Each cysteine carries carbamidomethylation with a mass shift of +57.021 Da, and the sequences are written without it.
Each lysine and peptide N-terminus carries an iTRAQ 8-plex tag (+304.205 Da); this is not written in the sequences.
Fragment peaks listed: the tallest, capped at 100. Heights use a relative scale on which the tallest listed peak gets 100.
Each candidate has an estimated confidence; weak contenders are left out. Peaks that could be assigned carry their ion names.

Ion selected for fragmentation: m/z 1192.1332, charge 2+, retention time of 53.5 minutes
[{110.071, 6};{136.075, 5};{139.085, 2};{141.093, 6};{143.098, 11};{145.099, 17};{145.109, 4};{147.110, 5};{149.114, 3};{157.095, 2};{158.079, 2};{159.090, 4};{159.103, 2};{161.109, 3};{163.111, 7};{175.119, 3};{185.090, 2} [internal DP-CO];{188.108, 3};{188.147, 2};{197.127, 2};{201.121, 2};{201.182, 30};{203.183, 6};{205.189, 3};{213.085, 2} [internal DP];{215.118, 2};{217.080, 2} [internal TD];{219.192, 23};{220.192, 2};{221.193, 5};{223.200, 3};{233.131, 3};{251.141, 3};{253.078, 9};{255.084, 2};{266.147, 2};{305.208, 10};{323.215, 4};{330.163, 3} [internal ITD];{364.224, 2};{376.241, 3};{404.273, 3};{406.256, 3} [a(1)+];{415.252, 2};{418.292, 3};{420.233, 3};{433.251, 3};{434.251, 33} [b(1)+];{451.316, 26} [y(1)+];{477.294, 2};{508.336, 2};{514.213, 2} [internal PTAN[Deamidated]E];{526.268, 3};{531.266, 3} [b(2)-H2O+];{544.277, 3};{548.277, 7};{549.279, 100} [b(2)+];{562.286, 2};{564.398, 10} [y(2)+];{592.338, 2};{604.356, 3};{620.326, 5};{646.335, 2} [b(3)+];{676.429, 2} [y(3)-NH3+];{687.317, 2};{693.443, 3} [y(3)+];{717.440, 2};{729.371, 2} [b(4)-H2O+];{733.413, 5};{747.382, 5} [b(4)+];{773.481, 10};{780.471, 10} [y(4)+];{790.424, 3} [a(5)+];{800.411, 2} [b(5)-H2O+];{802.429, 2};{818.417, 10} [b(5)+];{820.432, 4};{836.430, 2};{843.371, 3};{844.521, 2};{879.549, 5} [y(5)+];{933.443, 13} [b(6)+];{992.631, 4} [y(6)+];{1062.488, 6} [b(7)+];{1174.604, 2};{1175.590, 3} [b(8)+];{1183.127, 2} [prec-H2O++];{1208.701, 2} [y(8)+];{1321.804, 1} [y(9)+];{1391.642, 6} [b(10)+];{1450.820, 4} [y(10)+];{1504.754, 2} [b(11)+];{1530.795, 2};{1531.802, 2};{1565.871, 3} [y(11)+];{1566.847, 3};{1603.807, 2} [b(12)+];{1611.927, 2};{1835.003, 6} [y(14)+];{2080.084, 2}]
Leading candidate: EDPTAN[Deamidated]EITDIVSELK (almost certain, 99%)
PTMs: deamidation on N6
Error: -4.6 ppm
Bond coverage: 14 of 15
Source protein: Caspase 4 (C7M84_020513, A0A423SBU4)
Residues: 311-326
Observed mass: 2382.252 Da
Order not fixed by the main ion series: T9-D10

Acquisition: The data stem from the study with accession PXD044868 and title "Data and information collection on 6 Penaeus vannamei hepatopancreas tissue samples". In terms of species, the sample is from Penaeus vannamei. Digestion protease: trypsin. Instrument: Q Exactive HF.